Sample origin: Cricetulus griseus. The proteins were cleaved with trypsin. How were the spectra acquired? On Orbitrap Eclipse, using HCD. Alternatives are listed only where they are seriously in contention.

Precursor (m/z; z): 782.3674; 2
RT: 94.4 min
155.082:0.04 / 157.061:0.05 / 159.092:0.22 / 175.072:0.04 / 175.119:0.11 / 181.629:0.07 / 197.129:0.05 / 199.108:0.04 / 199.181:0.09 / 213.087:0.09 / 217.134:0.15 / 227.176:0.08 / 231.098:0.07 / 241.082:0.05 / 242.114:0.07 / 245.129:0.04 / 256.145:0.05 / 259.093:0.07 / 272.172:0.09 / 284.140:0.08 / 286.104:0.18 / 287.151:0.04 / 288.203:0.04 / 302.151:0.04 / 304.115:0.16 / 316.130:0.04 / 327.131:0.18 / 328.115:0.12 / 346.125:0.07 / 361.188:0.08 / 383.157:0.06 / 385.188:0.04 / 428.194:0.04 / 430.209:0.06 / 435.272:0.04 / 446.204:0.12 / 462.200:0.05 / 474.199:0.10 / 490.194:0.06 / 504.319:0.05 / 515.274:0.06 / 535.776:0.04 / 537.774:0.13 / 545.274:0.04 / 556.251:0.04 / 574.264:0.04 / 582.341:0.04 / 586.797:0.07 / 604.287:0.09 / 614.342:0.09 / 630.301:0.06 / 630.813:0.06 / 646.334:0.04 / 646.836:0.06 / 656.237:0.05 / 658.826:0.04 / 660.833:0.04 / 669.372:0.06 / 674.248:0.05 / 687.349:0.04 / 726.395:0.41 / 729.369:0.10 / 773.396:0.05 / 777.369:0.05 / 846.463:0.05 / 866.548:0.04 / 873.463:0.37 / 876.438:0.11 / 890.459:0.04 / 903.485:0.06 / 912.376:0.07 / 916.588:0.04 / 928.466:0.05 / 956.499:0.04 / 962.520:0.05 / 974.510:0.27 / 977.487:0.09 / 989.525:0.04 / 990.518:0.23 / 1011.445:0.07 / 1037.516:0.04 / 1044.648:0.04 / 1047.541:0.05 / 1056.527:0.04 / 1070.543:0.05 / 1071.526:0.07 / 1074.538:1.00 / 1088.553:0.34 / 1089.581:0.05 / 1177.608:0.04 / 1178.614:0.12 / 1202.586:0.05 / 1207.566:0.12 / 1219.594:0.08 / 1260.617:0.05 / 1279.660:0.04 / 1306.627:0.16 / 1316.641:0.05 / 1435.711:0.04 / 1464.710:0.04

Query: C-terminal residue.
Arginine (R).

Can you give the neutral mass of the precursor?
In daltons, 1562.720, from (m/z − 1.00728) × 2.

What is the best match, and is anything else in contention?
1) SSEWPTFDVGWPR (0.99)

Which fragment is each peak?
b2-18: 157.061
imm. W: 159.092
b2: 175.072
y1: 175.119
y2: 272.172
b3-18: 286.104
b3: 304.115
WPT internal: 385.188
y7-17^2+: 430.209
a4: 462.200
b4: 490.194
y4: 515.274
y9^2+: 537.774
y5: 614.342
y10^2+: 630.813
y6: 729.369
y7: 876.438
y8: 977.487
y9-18: 1056.527
y9: 1074.538
y10: 1260.617

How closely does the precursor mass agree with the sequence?
We calculate m/z 782.3650, so the error is +3.1 ppm.

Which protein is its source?
Gag-Pol polyprotein (LOC113833979, A0A9J7K0E1), residues 265 to 277; it is shared, with other genes numbering 15.